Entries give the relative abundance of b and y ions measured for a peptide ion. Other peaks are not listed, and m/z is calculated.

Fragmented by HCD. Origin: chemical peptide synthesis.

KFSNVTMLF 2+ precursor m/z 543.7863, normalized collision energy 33
(166.0863 | 100) [y1]
(808.4022 | 78) [b7]
(279.1703 | 36) [y2]
(677.3617 | 34) [b6]
(576.3140 | 21) [b5]
(921.4863 | 19) [b8]
(339.1845 | 6) [b6(2+)]
(477.2456 | 6) [b4]

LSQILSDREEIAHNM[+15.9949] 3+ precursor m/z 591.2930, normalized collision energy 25
(665.8065 | 100) [y11(2+)]
(722.3484 | 79) [y12(2+)]
(829.8938 | 66) [y14(2+)]
(786.3777 | 60) [y13(2+)]
(609.2644 | 59) [y10(2+)]
(201.1234 | 22) [b2]
(329.1819 | 21) [b3]
(442.2660 | 12) [b4]
(166.0532 | 10) [y1]
(565.7484 | 9) [y9(2+)]
(280.0962 | 8) [y2]
(417.1551 | 6) [y3]
(488.1922 | 6) [y4]
(601.2762 | 5) [y5]
(508.2349 | 4) [y8(2+)]
(555.3501 | 3) [b5]
(586.3013 | 2) [b10(2+)]
(730.3188 | 2) [y6]

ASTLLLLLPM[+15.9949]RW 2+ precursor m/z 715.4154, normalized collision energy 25
(605.2864 | 100) [y4]
(718.3705 | 48) [y5]
(831.4545 | 39) [y6]
(944.5386 | 30) [y7]
(599.3763 | 25) [b6]
(486.2922 | 22) [b5]
(712.4603 | 20) [b7]
(373.2082 | 15) [b4]
(1057.6227 | 12) [y8]
(825.5444 | 6) [b8]
(260.1241 | 5) [b3]
(361.1983 | 3) [y2]
(508.2337 | 1) [y3]
(1170.7068 | 1) [y9]

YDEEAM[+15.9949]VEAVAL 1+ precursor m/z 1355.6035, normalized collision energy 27
(1054.4033 | 100) [b9]
(1153.4718 | 61) [b10]
(854.3237 | 60) [b7]
(755.2552 | 49) [b6]
(983.3663 | 41) [b8]
(1224.5089 | 22) [b11]
(608.2198 | 20) [b5]
(537.1827 | 10) [b4]
(408.1401 | 5) [b3]
(279.0975 | 2) [b2]

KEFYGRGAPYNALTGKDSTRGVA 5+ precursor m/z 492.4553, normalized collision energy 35
(496.2620 | 100) [y10(2+)]
(455.2325 | 90) [b8(2+)]
(503.7589 | 43) [b9(2+)]
(585.2905 | 37) [b10(2+)]
(705.3526 | 37) [y7]
(552.8040 | 32) [y11(2+)]
(445.7382 | 29) [y9(2+)]
(642.3120 | 28) [b11(2+)]
(590.3256 | 21) [y6]
(588.3226 | 20) [y12(2+)]
(417.2274 | 18) [y8(2+)]
(677.8306 | 10) [b12(2+)]
(890.4690 | 10) [y9]
(645.3441 | 8) [y13(2+)]
(503.2936 | 5) [y5]
(991.5167 | 5) [y10]
(419.7140 | 4) [b7(2+)]
(833.4476 | 4) [y8]
(909.4577 | 4) [b8]
(258.1448 | 3) [b2]
(405.2133 | 3) [b3]
(189.1234 | 2) [y2]
(568.2766 | 2) [b4]
(303.8241 | 1) [b8(3+)]